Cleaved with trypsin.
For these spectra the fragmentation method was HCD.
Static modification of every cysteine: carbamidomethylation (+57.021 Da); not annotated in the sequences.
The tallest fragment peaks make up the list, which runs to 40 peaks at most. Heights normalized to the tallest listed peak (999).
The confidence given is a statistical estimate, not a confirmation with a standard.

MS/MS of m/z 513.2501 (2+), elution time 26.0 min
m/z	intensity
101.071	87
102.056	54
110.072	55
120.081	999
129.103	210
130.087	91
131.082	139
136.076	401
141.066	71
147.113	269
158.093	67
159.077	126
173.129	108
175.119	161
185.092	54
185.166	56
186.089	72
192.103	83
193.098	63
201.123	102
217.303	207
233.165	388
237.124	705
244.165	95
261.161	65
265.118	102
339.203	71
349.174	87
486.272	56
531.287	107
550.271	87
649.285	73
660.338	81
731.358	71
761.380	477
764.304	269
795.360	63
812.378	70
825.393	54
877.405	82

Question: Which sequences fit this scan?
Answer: TYTEENLR 0.98

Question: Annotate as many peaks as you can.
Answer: 237.12 is a2; 761.38 is y6; 136.08 is imm Y; 175.12 is y1; 531.29 is y4; 265.12 is b2; 660.34 is y5; 158.09 is y1-NH3; 102.06 is imm E

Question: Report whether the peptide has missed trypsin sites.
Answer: Missed sites: 0.

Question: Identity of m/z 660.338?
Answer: That peak, m/z 660.338, is y5: the last 5 residues (EENLR), charge 1+.